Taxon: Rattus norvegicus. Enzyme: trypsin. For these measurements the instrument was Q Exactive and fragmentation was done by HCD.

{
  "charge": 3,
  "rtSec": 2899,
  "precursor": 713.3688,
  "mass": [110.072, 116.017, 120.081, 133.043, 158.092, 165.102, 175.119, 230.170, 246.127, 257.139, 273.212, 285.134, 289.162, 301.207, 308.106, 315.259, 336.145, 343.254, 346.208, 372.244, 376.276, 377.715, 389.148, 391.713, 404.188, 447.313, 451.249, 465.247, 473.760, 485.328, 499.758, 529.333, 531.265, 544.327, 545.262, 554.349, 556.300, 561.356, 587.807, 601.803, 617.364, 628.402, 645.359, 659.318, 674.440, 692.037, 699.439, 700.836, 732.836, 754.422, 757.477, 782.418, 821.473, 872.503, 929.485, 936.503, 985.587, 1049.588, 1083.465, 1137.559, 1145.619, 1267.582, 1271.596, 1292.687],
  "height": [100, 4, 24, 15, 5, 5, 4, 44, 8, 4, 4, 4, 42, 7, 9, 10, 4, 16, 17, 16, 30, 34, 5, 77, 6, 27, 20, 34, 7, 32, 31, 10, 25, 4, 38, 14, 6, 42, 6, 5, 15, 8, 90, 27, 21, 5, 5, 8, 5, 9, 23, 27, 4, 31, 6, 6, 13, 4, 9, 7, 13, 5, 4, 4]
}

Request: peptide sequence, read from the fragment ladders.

With m/z 713.3688 and charge 3+, the precursor has a neutral mass of 2137.085 Da.

The y series goes from the C-terminus, and its starting value is water plus a proton (19.018):
y1 376.276: +357.258 = K(+229.16)
y2 447.313: +71.037 = A
y3 561.356: +114.043 = N
y4 674.440: +113.084 = L/I
y5 821.473: +147.033 = M(+15.99)
y6 936.503: +115.030 = D
y7 1049.588: +113.085 = L/I
MH+ - last y ion: 1088.50 = residues not identified by this step

b series from the N-terminal end, starting value H+ (1.007):
b1 301.207: +300.200 = A with the terminal +229.16
b2 372.244: +71.037 = A
b3 485.328: +113.084 = L/I
b4 645.359: +160.031 = C(+57.02)
b5 782.418: +137.059 = H
b6 929.485: +147.067 = F

Between the cleavages of b 929.485 and y 1049.588, by the precursor mass: 160.03 = C(+57.02)

The match is (+229.16)-AALC(+57.02)HFC(+57.02)IDM(+15.99)LNAK(+229.16) (calculated mass 2137.089 Da). Note that the steps do not separate L from I.

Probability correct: 0.99
Annotation:
ion	m/z
Imm-H	110.072
Imm-F	120.081
Imm-C(cam)	133.043
whole tag	230.170
internal HF-CO	257.139
a1	273.212
internal HF	285.134
b1	301.207
internal FC(+57.02)	308.106
b2	372.244
y1	376.276
internal C(+57.02)ID	389.148
b5++	391.713
y2	447.313
b6++	465.247
b3	485.328
y3-NH3	544.327
b7++	545.262
y3	561.356
b8++	601.803
a4	617.364
b4	645.359
b9++	659.318
y4	674.440
p-CH4SO+++	692.037
b10++	732.836
a5	754.422
y5-CH4SO	757.477
b5	782.418
y5	821.473
y6-CH4SO	872.503
b6	929.485
y6	936.503
y7-CH4SO	985.587
y7	1049.588
y8-CH4SO	1145.619
y9-CH4SO	1292.687